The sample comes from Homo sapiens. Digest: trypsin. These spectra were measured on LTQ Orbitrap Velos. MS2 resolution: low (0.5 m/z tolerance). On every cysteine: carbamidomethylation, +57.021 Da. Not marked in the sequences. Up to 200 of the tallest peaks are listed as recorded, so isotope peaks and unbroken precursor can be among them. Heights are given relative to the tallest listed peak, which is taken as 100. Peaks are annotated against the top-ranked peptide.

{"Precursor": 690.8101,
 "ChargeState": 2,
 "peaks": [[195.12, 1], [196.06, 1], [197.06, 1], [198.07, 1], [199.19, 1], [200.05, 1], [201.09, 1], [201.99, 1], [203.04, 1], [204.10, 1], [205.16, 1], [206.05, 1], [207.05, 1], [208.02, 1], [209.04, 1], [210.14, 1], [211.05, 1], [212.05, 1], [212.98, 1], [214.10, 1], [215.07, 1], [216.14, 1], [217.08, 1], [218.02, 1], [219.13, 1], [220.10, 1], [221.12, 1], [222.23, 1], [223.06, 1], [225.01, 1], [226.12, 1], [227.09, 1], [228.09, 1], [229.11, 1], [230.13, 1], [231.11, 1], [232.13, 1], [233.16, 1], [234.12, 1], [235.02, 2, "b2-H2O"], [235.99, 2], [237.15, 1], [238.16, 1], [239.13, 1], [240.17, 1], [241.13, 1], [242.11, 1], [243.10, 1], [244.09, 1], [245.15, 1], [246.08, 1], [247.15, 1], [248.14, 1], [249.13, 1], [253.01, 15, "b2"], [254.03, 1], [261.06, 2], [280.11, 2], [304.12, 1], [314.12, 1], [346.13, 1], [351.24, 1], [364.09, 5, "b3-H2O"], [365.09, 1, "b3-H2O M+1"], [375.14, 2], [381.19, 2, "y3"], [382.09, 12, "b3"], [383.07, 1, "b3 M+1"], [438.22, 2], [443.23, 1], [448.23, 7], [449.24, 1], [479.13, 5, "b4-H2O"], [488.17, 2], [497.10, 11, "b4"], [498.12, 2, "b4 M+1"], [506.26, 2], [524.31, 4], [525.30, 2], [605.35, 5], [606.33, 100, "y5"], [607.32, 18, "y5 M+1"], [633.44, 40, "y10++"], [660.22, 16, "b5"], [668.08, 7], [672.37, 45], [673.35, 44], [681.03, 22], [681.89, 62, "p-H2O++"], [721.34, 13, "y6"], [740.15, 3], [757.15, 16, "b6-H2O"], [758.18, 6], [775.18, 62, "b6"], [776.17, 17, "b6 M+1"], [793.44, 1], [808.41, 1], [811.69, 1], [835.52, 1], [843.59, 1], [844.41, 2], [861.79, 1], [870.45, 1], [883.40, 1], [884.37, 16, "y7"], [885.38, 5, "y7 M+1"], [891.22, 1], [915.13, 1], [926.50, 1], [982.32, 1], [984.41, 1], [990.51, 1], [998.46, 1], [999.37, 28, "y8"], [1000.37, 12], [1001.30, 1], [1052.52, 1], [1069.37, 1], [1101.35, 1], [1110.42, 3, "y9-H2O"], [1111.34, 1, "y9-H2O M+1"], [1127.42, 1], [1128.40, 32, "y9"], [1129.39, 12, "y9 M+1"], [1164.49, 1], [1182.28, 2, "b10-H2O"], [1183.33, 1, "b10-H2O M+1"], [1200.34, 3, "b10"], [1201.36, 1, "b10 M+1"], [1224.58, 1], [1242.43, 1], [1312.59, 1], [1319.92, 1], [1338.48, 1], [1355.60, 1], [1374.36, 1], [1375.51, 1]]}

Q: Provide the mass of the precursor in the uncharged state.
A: First m/z − 1.00728, then × 2: 1379.606 Da.

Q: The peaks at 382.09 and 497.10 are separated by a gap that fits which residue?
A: The distance between the peaks is 115.01, which fits the residue mass of aspartate (D), 115.03.

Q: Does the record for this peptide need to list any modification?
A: Yes (a heavy SILAC label on R11).

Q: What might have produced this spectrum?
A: {"DHEDYDPQTVR[+6.0201]": 0.99}

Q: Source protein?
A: Ubiquitin carboxyl-terminal hydrolase 9X (USP9X, Q93008), residues 633 to 643; the same sequence is also encoded elsewhere (other genes: 1).

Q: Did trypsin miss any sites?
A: No missed sites.

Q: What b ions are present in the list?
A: b2, b3, b4, b5, b6 and b10.